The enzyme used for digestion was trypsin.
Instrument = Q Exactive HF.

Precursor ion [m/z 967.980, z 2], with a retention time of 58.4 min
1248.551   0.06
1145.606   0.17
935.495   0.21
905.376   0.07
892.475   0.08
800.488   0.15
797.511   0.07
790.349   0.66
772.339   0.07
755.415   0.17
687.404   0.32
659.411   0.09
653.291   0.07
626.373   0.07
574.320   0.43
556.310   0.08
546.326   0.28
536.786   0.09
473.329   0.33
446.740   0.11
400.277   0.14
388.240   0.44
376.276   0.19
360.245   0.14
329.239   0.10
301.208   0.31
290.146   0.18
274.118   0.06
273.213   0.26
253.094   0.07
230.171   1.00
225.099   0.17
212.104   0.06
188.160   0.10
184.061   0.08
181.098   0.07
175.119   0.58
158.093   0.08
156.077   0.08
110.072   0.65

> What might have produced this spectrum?
1. (+229.16)-ASWILTEDHSFEDR (0.99)

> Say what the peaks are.
110.072 imm. H; 158.093 y1-NH3; 175.119 y1; 225.099 internal HS; 230.171 whole tag; 253.094 internal DH; 273.213 a1; 274.118 internal SW; 290.146 y2; 301.208 b1; 360.245 a2; 388.240 b2; 546.326 a3; 556.310 b3-H2O; 574.320 b3; 653.291 y5; 659.411 a4; 687.404 b4; 772.339 y6-H2O; 790.349 y6; 800.488 b5; 905.376 y7; 1145.606 b8; 1248.551 y10

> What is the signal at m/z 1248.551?
The peak at m/z 1248.551 is the ion y10, which here means the last 10 residues (LTEDHSFEDR), charge 1+.

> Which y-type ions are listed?
y1, y2, y5, y6, y7 and y10.